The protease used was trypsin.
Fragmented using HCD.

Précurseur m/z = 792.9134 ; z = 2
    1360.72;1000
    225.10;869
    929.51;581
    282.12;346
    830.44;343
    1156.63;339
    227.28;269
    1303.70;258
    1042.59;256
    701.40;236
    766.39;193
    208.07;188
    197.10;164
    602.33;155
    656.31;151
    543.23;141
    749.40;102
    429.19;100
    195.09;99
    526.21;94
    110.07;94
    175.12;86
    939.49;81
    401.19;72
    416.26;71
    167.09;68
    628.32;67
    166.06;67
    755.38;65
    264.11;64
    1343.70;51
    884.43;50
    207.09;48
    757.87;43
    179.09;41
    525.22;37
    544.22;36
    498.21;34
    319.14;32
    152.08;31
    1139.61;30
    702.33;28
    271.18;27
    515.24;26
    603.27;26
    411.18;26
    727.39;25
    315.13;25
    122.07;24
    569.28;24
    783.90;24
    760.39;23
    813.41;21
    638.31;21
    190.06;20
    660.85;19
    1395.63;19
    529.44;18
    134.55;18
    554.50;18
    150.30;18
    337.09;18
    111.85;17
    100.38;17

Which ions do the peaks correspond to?
y1 = 175.12, y3 = 416.26, y5 = 602.33, y6 = 701.40, y7 = 830.44, y8 = 929.51, y9 = 1042.59, y10 = 1156.63, y11 = 1303.70, y12 = 1360.72, y13^2 = 749.40, b2 = 225.10, b3 = 282.12, b4 = 429.19, b5 = 543.23, b6 = 656.31, b7 = 755.38, b8 = 884.43, y2-17 = 271.18, y7-17 = 813.41, y10-17 = 1139.61, y12-17 = 1343.70, b2-18 = 207.09, b3-18 = 264.11, b4-18 = 411.18, b5-18 = 525.22, b5-17 = 526.21, b6-18 = 638.31, a2 = 197.10, a4 = 401.19, a5 = 515.24, a6 = 628.32, a7 = 727.39, parent-18^2 = 783.90, internal HG-28 = 167.09, internal HG = 195.09, internal GEQ = 315.13, internal GFN = 319.14, imm H = 110.07

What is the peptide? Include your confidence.
SHGFNIVEVGEQIR
Certainty: high
Other candidates: n/a

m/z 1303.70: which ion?
Assignment for m/z 1303.70: y11, i.e. the last 11 residues (FNIVEVGEQIR), charge 1+.

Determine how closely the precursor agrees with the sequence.
The expected m/z is 792.9101, making the error +4.2 ppm.